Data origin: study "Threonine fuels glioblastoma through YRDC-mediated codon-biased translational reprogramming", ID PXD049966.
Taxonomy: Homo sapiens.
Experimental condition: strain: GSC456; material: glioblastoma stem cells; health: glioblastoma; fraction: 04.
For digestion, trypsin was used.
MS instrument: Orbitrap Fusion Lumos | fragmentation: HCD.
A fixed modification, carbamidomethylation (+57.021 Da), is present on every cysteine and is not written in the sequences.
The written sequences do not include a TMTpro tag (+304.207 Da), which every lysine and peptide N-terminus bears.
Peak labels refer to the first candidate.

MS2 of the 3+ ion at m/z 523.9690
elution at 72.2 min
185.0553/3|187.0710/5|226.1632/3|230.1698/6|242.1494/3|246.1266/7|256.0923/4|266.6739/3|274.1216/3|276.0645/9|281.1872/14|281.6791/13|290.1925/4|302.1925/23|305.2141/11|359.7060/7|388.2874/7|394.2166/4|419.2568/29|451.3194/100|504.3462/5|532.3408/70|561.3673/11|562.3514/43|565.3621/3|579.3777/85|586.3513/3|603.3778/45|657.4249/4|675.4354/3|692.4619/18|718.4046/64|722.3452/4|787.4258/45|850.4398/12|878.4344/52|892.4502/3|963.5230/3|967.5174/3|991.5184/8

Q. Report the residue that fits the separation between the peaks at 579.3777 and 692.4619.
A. Observed 113.0842, residue mass 113.0841, matched to leucine or isoleucine (L/I).

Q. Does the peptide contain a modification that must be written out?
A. No, none.

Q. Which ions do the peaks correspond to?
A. AD internal at 187.0710, y1++ at 226.1632, LQ internal at 242.1494, CL-CO internal at 246.1266, CL internal at 274.1216, DC internal at 276.0645, y2-NH3++ at 281.6791, y2++ at 290.1925, tag ion at 305.2141, b1 at 419.2568, y1 at 451.3194, a2 at 504.3462, b2 at 532.3408, y2-H2O at 561.3673, y2-NH3 at 562.3514, y2 at 579.3777, b3-NH3 at 586.3513, b3 at 603.3778, y3-NH3 at 675.4354, y3 at 692.4619, b4 at 718.4046, a5 at 850.4398, b5 at 878.4344, a6 at 963.5230, y5 at 967.5174, b6 at 991.5184

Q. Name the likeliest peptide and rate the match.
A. NLADCLQK
P(correct): 99%
Next best: none

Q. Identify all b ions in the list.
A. b1, b2, b3, b4, b5 and b6.

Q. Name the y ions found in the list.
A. y1, y2, y3 and y5.